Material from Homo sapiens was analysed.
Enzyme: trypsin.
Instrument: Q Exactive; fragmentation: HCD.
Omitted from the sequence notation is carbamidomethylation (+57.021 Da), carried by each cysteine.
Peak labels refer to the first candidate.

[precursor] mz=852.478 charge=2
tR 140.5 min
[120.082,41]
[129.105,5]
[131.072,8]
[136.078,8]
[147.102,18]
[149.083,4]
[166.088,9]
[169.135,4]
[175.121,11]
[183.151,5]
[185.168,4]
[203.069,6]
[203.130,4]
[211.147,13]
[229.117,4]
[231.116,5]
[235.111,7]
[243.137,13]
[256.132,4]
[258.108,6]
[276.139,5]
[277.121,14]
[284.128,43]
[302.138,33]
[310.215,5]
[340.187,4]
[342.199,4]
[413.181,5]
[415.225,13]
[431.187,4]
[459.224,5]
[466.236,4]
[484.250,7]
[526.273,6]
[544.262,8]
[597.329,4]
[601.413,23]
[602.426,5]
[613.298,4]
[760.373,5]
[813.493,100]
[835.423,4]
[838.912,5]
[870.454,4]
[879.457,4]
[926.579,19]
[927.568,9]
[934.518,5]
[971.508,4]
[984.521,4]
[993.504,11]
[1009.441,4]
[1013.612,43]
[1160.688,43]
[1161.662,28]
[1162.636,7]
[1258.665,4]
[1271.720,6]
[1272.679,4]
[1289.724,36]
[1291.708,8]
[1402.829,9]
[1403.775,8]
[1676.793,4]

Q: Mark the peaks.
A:
- 120.082: imm F
- 175.121: y1+
- 183.151: int. IP-CO
- 203.069: b2+
- 211.147: int. IP
- 235.111: int. FS
- 243.137: int. IE
- 277.121: int. EF
- 284.128: b3-H2O+
- 302.138: b3+
- 415.225: b4+
- 544.262: b5+
- 601.413: y5+
- 813.493: y7+
- 926.579: y8+
- 1013.612: y9+
- 1160.688: y10+
- 1271.720: y11-H2O+
- 1289.724: y11+

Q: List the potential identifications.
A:
1. DSVIEFSIPDSLLIR: 0.99

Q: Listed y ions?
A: y1, y5, y7, y8, y9, y10 and y11.

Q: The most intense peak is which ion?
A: mz=813.493; ion=y7+; description=the last 7 residues (PDSLLIR), charge 1+

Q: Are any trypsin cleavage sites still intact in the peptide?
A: The peptide contains none.